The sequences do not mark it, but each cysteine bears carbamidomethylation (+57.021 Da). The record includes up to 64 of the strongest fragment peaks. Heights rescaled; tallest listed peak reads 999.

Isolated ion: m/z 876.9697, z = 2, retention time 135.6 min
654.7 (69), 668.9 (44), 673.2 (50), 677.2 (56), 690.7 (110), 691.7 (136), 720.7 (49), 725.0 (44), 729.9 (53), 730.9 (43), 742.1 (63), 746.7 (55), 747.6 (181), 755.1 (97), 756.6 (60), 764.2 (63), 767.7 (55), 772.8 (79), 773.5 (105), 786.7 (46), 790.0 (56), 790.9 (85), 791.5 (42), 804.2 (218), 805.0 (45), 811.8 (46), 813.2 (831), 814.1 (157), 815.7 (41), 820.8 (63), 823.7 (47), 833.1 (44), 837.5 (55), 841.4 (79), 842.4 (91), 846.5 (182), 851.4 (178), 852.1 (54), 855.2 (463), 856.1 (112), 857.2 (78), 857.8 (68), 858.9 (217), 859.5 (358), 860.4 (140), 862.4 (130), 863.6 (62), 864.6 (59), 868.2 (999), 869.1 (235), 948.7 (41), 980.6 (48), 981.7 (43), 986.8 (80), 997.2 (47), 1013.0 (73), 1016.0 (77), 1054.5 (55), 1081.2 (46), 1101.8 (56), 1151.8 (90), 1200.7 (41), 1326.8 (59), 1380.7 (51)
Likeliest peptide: ILSISADIETIGEILK + a calcium ion in place of two protons (+37.947 Da) (site open)
Confidence: fairly high
Peaks accounted for: 773.5 = y7; 851.4 = b8; 980.6 = b9; 1380.7 = b13; 755.1 = y14-H2O²⁺; 868.2 = parent-H2O²⁺

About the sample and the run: Organism of origin: Rattus norvegicus. Recorded for this sample: strain: A10 (ATCC CRL-1476); material: aortic vascular smooth muscle cells; medium: high glucose DMEM with 10% fetal bovine serum; treatment: rabbit serum control pull-down; extract: immunoprecipitate eluate. Proteins were digested with trypsin. Instrument: LTQ Orbitrap Elite, CID. Fragment m/z values are accurate only to about 0.5.